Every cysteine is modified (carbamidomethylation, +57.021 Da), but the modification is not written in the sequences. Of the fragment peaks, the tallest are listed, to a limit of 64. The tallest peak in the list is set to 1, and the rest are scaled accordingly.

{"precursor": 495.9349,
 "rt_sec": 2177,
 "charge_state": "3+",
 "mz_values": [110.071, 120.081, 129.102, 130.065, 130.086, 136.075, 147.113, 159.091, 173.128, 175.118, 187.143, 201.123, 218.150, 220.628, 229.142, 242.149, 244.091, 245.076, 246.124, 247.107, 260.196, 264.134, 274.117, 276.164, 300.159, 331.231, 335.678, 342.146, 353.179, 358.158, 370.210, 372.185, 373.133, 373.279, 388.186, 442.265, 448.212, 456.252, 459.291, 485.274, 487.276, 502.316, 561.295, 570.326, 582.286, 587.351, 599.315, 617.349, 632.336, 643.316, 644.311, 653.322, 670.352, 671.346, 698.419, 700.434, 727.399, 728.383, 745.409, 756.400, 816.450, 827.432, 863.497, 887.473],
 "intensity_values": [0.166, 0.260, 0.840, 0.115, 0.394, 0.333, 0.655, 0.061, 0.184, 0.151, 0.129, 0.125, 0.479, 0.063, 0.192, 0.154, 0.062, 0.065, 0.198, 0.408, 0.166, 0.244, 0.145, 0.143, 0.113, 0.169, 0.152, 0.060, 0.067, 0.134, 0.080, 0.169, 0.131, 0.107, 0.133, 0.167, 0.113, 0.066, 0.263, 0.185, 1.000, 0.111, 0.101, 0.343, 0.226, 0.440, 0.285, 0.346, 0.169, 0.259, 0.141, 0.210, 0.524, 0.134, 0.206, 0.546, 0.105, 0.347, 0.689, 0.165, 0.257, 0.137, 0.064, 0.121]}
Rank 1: KDQINAAQDELIK [99%]
Error: -0.4 ppm; Matched intensity: 44%; Cleavages seen: 10 of 12; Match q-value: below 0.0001
Peaks accounted for: 129.102: y1-H2O | 130.086: y1-NH3 | 147.113: y1 | 187.143: y3²⁺ | 260.196: y2 | 300.159: b5²⁺ | 335.678: b6²⁺ | 358.158: internal DEL | 370.210: internal INAA | 372.185: b3 | 373.133: internal QDE | 373.279: y3 | 485.274: b4 | 502.316: y4 | 582.286: b5-NH3 | 599.315: b5 | 617.349: y5 | 653.322: b6-NH3 | 670.352: b6 | 727.399: y6-H2O | 728.383: y6-NH3 | 745.409: y6 | 816.450: y7 | 887.473: y8

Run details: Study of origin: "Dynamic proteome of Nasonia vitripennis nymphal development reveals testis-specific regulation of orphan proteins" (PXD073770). The sample under study is from Nasonia vitripennis. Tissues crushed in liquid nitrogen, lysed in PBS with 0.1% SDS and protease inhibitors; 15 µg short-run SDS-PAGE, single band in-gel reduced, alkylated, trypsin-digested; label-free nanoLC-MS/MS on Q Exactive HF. Digestion of the proteins employed trypsin. Tandem mass spectra were obtained on Q Exactive HF.